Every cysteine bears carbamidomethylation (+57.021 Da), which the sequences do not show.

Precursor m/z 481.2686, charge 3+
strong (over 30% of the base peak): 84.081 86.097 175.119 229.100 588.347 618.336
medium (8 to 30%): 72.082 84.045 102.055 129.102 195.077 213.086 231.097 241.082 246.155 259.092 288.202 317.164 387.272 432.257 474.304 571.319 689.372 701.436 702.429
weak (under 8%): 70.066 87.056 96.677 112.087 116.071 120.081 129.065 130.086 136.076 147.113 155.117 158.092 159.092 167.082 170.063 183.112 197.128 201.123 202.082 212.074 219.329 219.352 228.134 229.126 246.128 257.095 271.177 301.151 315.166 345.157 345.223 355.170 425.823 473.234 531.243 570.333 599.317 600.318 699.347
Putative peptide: not identified

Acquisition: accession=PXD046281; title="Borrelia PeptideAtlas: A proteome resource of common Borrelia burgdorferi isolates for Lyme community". The sample originates from Borreliella burgdorferi. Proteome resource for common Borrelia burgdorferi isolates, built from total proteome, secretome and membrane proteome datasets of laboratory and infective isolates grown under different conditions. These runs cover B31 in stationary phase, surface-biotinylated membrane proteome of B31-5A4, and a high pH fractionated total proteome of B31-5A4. Sample details: strain: B31-5A4; method: Q Exactive.